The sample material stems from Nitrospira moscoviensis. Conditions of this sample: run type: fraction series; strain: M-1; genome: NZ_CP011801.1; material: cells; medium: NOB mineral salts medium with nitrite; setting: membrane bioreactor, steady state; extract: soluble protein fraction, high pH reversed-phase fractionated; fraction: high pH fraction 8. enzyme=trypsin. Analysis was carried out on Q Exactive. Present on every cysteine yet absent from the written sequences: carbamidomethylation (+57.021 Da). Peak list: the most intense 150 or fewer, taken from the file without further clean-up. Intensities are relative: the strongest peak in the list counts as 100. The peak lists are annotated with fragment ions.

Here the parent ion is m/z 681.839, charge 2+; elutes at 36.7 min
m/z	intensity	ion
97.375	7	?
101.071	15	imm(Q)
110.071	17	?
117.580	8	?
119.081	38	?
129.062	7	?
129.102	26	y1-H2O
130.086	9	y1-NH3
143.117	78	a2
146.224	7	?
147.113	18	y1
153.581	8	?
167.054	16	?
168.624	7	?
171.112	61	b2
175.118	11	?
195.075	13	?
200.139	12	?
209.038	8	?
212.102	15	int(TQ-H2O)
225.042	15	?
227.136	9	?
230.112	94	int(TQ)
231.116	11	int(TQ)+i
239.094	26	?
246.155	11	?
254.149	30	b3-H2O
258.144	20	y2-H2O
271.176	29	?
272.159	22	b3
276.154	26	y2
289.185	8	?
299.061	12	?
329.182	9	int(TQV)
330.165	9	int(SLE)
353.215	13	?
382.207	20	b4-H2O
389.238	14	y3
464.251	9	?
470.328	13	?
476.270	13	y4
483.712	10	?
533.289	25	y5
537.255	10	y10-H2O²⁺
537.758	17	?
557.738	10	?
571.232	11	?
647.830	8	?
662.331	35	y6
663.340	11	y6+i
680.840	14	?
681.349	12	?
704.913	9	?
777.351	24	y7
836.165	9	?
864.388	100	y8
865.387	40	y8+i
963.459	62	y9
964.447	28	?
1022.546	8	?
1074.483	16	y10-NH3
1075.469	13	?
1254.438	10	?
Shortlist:
1) GLTQVSDEGSLEK (prob. 0.99)
Molecular formula: C56H95N15O24; Explained intensity: 64%; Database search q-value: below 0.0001; Organism: Nitrospira moscoviensis